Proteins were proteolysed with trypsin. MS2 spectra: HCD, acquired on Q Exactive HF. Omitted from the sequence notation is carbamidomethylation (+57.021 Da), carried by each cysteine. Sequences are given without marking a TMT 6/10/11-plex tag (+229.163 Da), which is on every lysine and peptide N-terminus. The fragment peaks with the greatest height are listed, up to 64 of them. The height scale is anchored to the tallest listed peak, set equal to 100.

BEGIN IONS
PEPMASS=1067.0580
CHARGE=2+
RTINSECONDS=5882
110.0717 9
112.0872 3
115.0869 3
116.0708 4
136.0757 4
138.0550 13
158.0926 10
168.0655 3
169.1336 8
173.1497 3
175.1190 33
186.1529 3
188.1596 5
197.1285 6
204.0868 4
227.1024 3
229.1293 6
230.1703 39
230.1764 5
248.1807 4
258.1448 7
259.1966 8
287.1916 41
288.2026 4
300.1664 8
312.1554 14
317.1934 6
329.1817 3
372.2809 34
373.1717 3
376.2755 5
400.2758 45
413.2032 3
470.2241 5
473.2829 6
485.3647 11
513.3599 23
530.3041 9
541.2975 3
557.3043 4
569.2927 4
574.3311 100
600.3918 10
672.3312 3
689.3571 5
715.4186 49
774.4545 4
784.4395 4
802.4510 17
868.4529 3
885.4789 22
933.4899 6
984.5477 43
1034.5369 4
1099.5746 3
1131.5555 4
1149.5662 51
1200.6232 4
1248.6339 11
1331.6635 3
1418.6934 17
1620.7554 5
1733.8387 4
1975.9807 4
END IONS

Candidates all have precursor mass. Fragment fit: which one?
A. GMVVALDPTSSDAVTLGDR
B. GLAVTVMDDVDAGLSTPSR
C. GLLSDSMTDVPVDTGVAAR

The peptide is GLLSDSMTDVPVDTGVAAR (C).

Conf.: almost certain, 99%
Ion assignments: 175.1190 -> y1 +R; 317.1934 -> y3 +AA; 473.2829 -> y5 +GV; 574.3311 -> y6 +T; 689.3571 -> y7 +D; 885.4789 -> y9 +PV; 984.5477 -> y10 +V; 1099.5746 -> y11 +D; 1200.6232 -> y12 +T; 1331.6635 -> y13 +M; 1418.6934 -> y14 +S; 1620.7554 -> y16 +SD; 1733.8387 -> y17 +L; 287.1916 -> b1 +G; 400.2758 -> b2 +L; 513.3599 -> b3 +L; 600.3918 -> b4 +S; 715.4186 -> b5 +D; 802.4510 -> b6 +S; 933.4899 -> b7 +M; 1034.5369 -> b8 +T; 1149.5662 -> b9 +D; 1248.6339 -> b10 +V; 158.0926 -> y1-NH3; 229.1293 -> y2-NH3; 300.1664 -> y3-NH3; 557.3043 -> y6-NH3; 672.3312 -> y7-NH3; 868.4529 -> y9-NH3; 784.4395 -> b6-H2O; 1131.5555 -> b9-H2O; 259.1966 -> a1; 372.2809 -> a2; 485.3647 -> a3; 774.4545 -> a6; 169.1336 -> int. VP-CO; 197.1285 -> int. VP; 258.1448 -> int. TGV; 312.1554 -> int. DVP; 329.1817 -> int. TGVA; 373.1717 -> int. VDTG; 413.2032 -> int. TDVP; 470.2241 -> int. PVDTG; 569.2927 -> int. PVDTGV; 112.0872 -> R-NH3 immonium; 230.1703 -> intact tag